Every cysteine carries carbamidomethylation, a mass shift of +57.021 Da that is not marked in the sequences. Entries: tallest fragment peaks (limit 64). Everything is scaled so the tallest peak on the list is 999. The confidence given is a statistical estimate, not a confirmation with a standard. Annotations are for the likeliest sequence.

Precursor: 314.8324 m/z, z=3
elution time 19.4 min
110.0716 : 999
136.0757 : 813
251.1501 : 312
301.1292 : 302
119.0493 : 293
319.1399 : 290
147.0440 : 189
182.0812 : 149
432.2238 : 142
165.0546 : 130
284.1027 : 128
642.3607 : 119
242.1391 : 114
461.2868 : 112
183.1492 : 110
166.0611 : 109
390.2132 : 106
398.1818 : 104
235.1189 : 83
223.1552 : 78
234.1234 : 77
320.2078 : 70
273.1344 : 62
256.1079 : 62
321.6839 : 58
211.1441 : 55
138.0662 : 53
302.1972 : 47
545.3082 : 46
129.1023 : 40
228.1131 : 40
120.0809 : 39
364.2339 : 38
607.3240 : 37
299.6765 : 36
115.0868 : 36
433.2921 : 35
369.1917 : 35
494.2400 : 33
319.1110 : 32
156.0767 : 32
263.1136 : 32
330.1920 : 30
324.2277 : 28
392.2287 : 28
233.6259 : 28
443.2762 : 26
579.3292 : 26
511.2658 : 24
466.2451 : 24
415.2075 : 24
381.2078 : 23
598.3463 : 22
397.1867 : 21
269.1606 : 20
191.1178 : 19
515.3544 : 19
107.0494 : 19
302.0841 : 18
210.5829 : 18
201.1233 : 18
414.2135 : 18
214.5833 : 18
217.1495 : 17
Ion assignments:
y1	182.0812
y2	319.1399
y3	432.2238
y4	545.3082
y5	642.3607
y5^2	321.6839
y6^2	390.2132
b2	301.1292
b3	398.1818
b4	511.2658
b6^2	381.2078
y3-H2O	414.2135
a2	273.1344
int. PI-CO	183.1492
int. PI	211.1441
int. LH-CO	223.1552
int. HP	235.1189
int. LH	251.1501
int. PIL	324.2277
int. ILH	364.2339
int. HPIL	461.2868
imm. H	110.0716
imm. Y	136.0757
Possible peptides:
#1 YHPILHY | near certain, 99%
Error: -0.6 ppm | Cleavages seen: 6 of 6 | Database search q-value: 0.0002 | Neutral mass: 941.475 Da

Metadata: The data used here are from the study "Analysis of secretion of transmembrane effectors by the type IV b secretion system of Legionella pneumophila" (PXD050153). This sample is of Legionella pneumophila origin. Sucrose gradient membrane fractionation into 12 fractions, optional 8 M urea extraction, SDS-PAGE, in-gel trypsin/chymotrypsin digestion; Easy-nLC 1200 reversed phase 57 or 87 min gradient, Q Exactive HF data-dependent HCD. Digestion enzyme: trypsin. Fragmentation mode: HCD.